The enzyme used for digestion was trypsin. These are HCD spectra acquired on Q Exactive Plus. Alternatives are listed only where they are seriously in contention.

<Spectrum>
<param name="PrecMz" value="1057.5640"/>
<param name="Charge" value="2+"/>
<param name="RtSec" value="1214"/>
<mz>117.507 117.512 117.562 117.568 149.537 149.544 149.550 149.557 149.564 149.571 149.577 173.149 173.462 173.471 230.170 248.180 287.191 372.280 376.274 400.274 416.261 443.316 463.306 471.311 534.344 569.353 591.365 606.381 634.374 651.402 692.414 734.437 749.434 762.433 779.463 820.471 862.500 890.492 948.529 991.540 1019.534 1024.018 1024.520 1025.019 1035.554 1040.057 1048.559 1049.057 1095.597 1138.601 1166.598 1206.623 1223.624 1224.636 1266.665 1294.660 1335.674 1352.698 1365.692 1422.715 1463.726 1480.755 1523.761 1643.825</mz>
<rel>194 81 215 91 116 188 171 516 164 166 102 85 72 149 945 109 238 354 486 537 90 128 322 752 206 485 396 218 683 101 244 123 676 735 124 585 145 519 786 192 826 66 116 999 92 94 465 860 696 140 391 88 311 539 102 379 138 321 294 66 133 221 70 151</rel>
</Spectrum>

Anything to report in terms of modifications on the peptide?
Yes, the peptide is modified: a TMT 6/10/11-plex tag on the N-terminus and a TMT 6/10/11-plex tag on K17.

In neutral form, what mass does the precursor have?
Taking the proton mass 1.00728 off the m/z and then multiplying by 2 gives 2113.113 Da.

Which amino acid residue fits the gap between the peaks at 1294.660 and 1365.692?
The residue matching the gap of 71.032 is alanine (A), residue mass 71.037.

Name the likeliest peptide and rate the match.
[TMT6plex]-GIAYQQEFGAAGTGASK[TMT6plex]
How sure: 99%

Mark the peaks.
m/z 376.274: y1 +K[TMT6plex]
m/z 463.306: y2 +S
m/z 534.344: y3 +A
m/z 591.365: y4 +G
m/z 692.414: y5 +T
m/z 749.434: y6 +G
m/z 820.471: y7 +A
m/z 948.529: y9 +GA
m/z 1095.597: y10 +F
m/z 1224.636: y11 +E
m/z 1352.698: y12 +Q
m/z 1480.755: y13 +Q
m/z 1643.825: y14 +Y
m/z 287.191: b1 +[TMT6plex]-G
m/z 400.274: b2 +I
m/z 471.311: b3 +A
m/z 634.374: b4 +Y
m/z 762.433: b5 +Q
m/z 890.492: b6 +Q
m/z 1019.534: b7 +E
m/z 1166.598: b8 +F
m/z 1223.624: b9 +G
m/z 1294.660: b10 +A
m/z 1365.692: b11 +A
m/z 1422.715: b12 +G
m/z 1523.761: b13 +T
m/z 1335.674: y12-NH3
m/z 1463.726: y13-NH3
m/z 372.280: a2
m/z 443.316: a3
m/z 606.381: a4
m/z 734.437: a5
m/z 862.500: a6
m/z 991.540: a7
m/z 1138.601: a8
m/z 1266.665: a10
m/z 1048.559: precursor-H2O^2+
m/z 1049.057: precursor-NH3^2+
m/z 230.170: cleaved tag